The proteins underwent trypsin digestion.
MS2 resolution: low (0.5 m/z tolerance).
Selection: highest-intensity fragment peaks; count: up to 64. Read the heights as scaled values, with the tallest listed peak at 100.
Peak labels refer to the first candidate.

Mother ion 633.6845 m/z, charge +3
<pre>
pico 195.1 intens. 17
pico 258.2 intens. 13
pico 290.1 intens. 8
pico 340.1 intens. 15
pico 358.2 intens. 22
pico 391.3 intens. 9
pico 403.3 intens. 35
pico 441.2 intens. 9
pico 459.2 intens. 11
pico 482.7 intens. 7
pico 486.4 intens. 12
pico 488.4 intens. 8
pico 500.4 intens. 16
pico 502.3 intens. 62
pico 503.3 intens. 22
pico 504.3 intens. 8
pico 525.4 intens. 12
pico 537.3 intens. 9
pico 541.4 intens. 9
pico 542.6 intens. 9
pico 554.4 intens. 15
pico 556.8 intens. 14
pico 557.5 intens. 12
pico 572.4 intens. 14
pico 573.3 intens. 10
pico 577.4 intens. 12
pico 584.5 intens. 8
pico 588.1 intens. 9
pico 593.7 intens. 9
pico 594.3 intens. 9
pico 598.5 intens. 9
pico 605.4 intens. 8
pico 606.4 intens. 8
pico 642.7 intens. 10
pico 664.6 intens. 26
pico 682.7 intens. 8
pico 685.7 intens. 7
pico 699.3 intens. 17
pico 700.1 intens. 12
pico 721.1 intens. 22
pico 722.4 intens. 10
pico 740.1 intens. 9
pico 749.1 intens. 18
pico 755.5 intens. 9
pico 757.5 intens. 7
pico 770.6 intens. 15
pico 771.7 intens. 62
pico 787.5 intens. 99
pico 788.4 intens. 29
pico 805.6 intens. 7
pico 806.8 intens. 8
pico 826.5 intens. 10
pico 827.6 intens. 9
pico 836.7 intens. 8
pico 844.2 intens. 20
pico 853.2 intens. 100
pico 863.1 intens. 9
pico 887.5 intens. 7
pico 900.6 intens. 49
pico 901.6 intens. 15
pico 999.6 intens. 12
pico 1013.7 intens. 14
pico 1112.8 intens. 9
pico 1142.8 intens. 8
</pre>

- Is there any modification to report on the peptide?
  Yes, namely carbamidomethylation on D11.

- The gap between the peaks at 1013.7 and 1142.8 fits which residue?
  The residue matching the gap of 129.1 is glutamate (E), residue mass 129.0.

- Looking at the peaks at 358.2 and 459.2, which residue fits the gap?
  For a gap of 101.0, the match is threonine (T), with residue mass 101.0.

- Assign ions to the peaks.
    290.1 y(2)
  403.3 y(3)
  502.3 y(4)
  787.5 y(6)
  900.6 y(7)
  1013.7 y(8)
  1142.8 y(9)
  664.6 y(11)^2
  721.1 y(12)^2
  771.7 y(13)^2
  853.2 y(14)^2
  195.1 b(2)
  358.2 b(3)
  459.2 b(4)
  572.4 b(5)
  757.5 b(7)
  999.6 b(9)
  500.4 b(9)^2
  1112.8 b(10)
  556.8 b(10)^2
  642.7 b(11)^2
  699.3 b(12)^2
  749.1 b(13)^2
  805.6 b(14)^2
  863.1 b(15)^2
  844.2 y(14)-H2O^2
  340.1 b(3)-H2O
  441.2 b(4)-H2O
  554.4 b(5)-H2O
  740.1 b(13)-H2O^2
  503.3 y(4) iso1
  788.4 y(6) iso1
  901.6 y(7) iso1

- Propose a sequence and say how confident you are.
  GHYTIGKEIID[Carbamidomethyl]LVLDR [90%]

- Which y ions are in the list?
  y2, y3, y4, y6, y7, y8, y9, y11, y12, y13 and y14.

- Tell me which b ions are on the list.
  b2, b3, b4, b5, b7, b9, b10, b11, b12, b13, b14 and b15.

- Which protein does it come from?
  Tubulin alpha-1A chain (Tuba1a, P68369, Mus musculus), residues 106 to 121; the same sequence is also encoded elsewhere (other genes: 7).